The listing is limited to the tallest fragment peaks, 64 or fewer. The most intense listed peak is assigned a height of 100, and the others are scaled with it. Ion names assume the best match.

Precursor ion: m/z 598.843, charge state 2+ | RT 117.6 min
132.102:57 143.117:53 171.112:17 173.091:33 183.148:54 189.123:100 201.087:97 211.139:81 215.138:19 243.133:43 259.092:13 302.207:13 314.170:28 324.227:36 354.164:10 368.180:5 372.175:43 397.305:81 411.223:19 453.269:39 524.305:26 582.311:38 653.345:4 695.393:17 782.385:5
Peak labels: 189.123: y2; 201.087: b2; 132.102: y1; 372.175: int. LEE; 243.133: int. EL; 453.269: int. ELPI; 582.311: int. PILEE; 324.227: int. LPI; 173.091: a2; 314.170: b3; 524.305: b5; 411.223: b4; 215.138: int. EL-CO; 695.393: int. PILEEL; 171.112: y2-H2O; 302.207: y3; 259.092: int. EE; 354.164: int. LEE-H2O
Putative IDs:
#1 AELPILEELGL 99%
Modified residues: none | Theoretical neutral mass: 1195.6700 Da | Share of listed intensity explained: 70% | Cleavages seen: 7 of 10 | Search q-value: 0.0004 | Observed mass: 1195.671 Da | Order not shown by the fragments: A1-E2, L6-E8

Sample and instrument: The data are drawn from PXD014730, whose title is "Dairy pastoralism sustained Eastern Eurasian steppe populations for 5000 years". Conditions of this sample: organism: Homo sapiens (ancient); material: dental calculus; extract: demineralized, SP3 protein extraction. The peptides result from digestion with trypsin. Mass spectrometer used: Q Exactive.